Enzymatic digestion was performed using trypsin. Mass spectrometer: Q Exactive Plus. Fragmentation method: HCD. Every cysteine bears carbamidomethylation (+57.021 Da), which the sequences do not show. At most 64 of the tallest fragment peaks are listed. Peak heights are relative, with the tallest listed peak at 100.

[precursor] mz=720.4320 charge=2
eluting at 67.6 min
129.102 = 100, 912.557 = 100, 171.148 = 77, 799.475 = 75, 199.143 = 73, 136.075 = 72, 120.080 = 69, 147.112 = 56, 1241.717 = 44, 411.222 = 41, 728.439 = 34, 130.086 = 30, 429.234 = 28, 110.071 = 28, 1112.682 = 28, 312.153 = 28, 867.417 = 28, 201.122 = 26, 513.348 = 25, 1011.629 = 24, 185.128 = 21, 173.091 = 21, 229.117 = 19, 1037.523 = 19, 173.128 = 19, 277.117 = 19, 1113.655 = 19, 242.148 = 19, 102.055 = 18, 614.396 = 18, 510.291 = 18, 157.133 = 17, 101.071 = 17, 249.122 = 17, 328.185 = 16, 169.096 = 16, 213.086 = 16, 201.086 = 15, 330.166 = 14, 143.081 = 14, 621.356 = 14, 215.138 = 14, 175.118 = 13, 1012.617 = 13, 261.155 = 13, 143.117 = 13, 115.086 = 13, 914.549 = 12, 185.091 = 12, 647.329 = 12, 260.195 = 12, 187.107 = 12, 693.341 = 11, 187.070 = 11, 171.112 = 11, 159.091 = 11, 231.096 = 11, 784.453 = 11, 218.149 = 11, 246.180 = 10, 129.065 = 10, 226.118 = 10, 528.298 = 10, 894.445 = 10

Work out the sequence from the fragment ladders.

In neutral form, the 2+ precursor at m/z 720.4320 has a mass of 1438.849 Da.

y ladder from the C-terminus, baseline water + proton = 19.018:
y1 147.112: +128.094 = K
y 513.348: +366.236 = a stretch of undetermined residues
y 614.396: +101.048 = T
y 728.439: +114.043 = N
y 799.475: +71.036 = A
y 912.557: +113.082 = L/I
y 1011.629: +99.072 = V
y 1112.682: +101.053 = T
y 1241.717: +129.035 = E
What is left from the last y ion to MH+: 198.14 = possibly V + V

Series: b; read from: N-terminus; start: a proton (1.007):
b2 199.143: +198.136 = possibly V + V
b3 328.185: +129.042 = E
b4 429.234: +101.049 = T
b5 528.298: +99.064 = V

The steps fix (198.136 Da)ETVLANT(366.236 Da)K, where a mass stands for residues that they leave open. Leu and Ile weigh the same, so both are written L.

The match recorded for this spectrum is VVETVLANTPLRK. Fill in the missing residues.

198.136 = VV (calculated 198.137)
366.236 = PLR (calculated 366.238)
Its calculated mass is 1438.851 Da, and the precursor gives 1438.849.

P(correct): 99%
Annotation: 147.112 y1; 513.348 y4; 614.396 y5; 728.439 y6; 799.475 y7; 912.557 y8; 1011.629 y9; 1112.682 y10; 1241.717 y11; 621.356 y11++; 199.143 b2; 328.185 b3; 429.234 b4; 528.298 b5; 129.102 y1-H2O; 130.086 y1-NH3; 411.222 b4-H2O; 510.291 b5-H2O; 171.148 a2; 157.133 int LA-CO; 173.128 int TV-CO; 185.128 int LA; 201.122 int TV; 213.086 int ET-H2O; 229.117 int VE; 231.096 int ET; 312.153 int VET-H2O; 330.166 int VET; 102.055 immonium E